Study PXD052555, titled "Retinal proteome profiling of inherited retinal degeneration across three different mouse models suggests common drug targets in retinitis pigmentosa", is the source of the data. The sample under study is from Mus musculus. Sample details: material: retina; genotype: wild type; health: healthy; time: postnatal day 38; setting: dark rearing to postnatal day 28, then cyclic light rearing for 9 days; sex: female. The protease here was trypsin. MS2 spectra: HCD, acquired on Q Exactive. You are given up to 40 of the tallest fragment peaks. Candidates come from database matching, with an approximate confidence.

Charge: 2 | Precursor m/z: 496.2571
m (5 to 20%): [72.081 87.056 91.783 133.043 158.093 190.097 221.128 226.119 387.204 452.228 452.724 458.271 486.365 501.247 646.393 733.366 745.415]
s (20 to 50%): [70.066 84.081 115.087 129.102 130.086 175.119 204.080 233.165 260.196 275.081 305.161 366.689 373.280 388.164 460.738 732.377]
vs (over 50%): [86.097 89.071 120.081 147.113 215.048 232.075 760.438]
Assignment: AC(cam)NC(cam)LLLK, 99%
Modifications: carbamidomethylation on C2 and carbamidomethylation on C4; Formula: C41H74N12O12S2; Mass error: +0.6 ppm; Explained intensity: 54%; Bonds covered: 7 of 7; Precursor neutral mass: 990.500 Da
Annotation: K-NH3 immonium = 84.081 | L/I immonium = 86.097 | N immonium = 87.056 | y1-H2O = 129.102 | y1-NH3 = 130.086 | C(cam) immonium = 133.043 | y1 = 147.113 | a2 = 204.080 | b2 = 232.075 | y2 = 260.196 | C(cam)N internal = 275.081 | y3 = 373.280 | C(cam)LL internal = 387.204 | NC(cam)L internal = 388.164 | y7-NH3 2+ = 452.228 | y7 2+ = 460.738 | y4 = 486.365 | NC(cam)LL internal = 501.247 | y5 = 646.393 | y6 = 760.438